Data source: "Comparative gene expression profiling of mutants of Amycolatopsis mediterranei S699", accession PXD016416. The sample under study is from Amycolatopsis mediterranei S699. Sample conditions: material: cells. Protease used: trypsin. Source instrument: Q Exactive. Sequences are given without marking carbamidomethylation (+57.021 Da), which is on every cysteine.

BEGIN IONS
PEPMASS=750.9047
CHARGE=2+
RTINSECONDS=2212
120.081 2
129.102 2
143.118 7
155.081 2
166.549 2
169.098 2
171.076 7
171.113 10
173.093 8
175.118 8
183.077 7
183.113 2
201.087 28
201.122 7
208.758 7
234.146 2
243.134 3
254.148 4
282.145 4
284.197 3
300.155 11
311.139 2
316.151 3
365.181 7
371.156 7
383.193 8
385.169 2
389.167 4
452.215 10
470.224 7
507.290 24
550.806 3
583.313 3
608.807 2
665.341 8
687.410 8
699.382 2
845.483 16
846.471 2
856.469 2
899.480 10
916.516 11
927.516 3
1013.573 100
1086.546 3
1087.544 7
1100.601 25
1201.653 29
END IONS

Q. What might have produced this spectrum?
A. EAVTSPAGTTINAIR - very strong, 99%

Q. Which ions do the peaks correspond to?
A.
mz,ion
143.118,internal-AV-CO
169.098,internal-PA
171.113,internal-AV
173.093,a2
175.118,y1
183.077,b2-H2O
183.113,internal-VT-H2O
201.087,b2
201.122,internal-VT
282.145,b3-H2O
300.155,b3
383.193,b4-H2O
470.224,b5-H2O
507.290,y10 2+
550.806,y11 2+
687.410,y6
845.483,y8
916.516,y9
1013.573,y10
1100.601,y11
1201.653,y12